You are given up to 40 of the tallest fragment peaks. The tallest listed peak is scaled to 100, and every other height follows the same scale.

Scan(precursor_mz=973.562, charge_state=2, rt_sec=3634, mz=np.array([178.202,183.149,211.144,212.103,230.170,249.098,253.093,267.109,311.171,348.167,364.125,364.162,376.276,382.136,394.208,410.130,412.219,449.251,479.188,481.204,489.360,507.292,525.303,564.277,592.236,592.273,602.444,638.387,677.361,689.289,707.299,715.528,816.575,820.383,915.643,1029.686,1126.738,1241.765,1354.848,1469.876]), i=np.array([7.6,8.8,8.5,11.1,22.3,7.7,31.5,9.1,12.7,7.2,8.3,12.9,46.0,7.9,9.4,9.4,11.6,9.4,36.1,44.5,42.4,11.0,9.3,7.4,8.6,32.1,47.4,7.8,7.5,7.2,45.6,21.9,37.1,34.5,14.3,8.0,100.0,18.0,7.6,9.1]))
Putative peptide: IPEHDLDPNVTIILK(+229.16) (confidence 0.99)
Mods: a TMT 6/10/11-plex tag on K15; Theoretical neutral mass: 1945.1087 Da; Intensity explained: 90%; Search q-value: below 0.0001; Protein match: Ribosome-binding protein 1 (Rrbp1, Q99PL5); Organism: Mus musculus; Neutral mass: 1945.109 Da; Residues the ladder does not order: I1-P2, E3-H4
Peak assignments:
* 183.149 = a2
* 211.144 = b2
* 212.103 = internal PN
* 230.170 = cleaved tag
* 249.098 = internal EH-18
* 253.093 = internal HD
* 267.109 = internal EH
* 311.171 = internal PNV
* 364.125 = internal EHD-18
* 364.162 = internal PEH
* 376.276 = y1
* 382.136 = internal EHD
* 412.219 = internal PNVT
* 479.188 = internal PEHD
* 481.204 = internal HDLD
* 489.360 = y2
* 525.303 = internal PNVTI
* 564.277 = a5
* 592.273 = b5
* 602.444 = y3
* 638.387 = internal PNVTII
* 707.299 = internal PEHDLD
* 715.528 = y4
* 816.575 = y5
* 820.383 = b7
* 915.643 = y6
* 1029.686 = y7
* 1126.738 = y8
* 1241.765 = y9
* 1354.848 = y10
* 1469.876 = y11

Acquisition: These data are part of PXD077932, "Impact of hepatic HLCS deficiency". Species: Mus musculus. The sample was digested using trypsin. Data were collected with HCD fragmentation on Orbitrap Fusion Lumos.